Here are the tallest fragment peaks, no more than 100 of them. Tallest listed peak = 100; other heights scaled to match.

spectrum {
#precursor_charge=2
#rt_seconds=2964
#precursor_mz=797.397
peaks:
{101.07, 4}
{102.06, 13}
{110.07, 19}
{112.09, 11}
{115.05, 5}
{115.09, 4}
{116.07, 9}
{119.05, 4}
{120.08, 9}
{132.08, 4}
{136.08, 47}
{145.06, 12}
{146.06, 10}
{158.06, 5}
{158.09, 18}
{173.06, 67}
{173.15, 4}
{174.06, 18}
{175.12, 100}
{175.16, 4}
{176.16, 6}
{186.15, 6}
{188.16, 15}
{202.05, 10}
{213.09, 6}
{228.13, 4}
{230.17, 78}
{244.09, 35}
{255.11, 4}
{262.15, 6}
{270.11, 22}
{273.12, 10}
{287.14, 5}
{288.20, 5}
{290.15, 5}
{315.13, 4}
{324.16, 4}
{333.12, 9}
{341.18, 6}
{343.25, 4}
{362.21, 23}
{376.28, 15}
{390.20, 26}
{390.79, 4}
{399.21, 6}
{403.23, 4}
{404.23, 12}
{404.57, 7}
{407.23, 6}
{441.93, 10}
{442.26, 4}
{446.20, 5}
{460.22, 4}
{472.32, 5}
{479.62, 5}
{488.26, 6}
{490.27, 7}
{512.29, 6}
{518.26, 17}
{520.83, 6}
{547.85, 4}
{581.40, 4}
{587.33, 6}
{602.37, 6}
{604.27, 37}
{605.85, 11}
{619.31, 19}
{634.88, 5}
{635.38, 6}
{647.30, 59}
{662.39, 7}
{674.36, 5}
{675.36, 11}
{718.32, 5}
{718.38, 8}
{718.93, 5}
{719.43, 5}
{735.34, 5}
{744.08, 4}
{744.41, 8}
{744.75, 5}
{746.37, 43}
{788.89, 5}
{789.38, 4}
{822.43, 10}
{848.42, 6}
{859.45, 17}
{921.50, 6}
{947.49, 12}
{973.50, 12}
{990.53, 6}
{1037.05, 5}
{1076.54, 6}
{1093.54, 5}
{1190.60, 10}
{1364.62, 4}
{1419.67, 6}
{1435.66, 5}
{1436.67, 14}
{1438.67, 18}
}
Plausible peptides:
1. [+229.1629]-C[+57.0215]QEVINW[+31.9898]LDR (0.90)
Elemental formula: C65[13C]4H109N18[15N]O22S
Theoretical neutral mass: 1592.7820 Da
Intensity explained: 46%
Cleavages seen: 9 of 9
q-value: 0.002
Peaks accounted for: y1+ = 175.12, cleaved tag = 230.17, b3+ = 647.30, b4+ = 746.37, y4-NH3+ = 604.27, b1+ = 390.20, a1+ = 362.21, a3+ = 619.31, y1-NH3+ = 158.09, b5+ = 859.45, b2+ = 518.26, immonium E = 102.06, b6+ = 973.50, y7+ = 947.49, immonium R-NH3 = 112.09, y2-NH3+ = 273.12, a4+ = 718.38, a2+ = 490.27, b9+ = 1419.67, y6+ = 848.42, y8+ = 1076.54, int. INW[+31.9898] = 446.20, p-NH3++ = 788.89, y2+ = 290.15, y5+ = 735.34, y5-NH3+ = 718.32, y3+ = 403.23, immonium Q = 101.07

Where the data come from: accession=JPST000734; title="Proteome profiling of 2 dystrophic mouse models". The sample originates from Mus musculus. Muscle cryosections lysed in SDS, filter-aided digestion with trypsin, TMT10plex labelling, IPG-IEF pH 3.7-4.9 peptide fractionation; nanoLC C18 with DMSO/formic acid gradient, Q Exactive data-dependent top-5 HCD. Conditions of this sample: strain: C57BL/6 background; material: tibialis anterior muscle; health: mixed: healthy and Duchenne muscular dystrophy models; time: 16 weeks of age; multiplexed genotypes: wild type, mdx, mdx52 (3 mice each); fraction: IEF fraction 38. Protease used: trypsin. Which instrument and fragmentation? Q Exactive and HCD.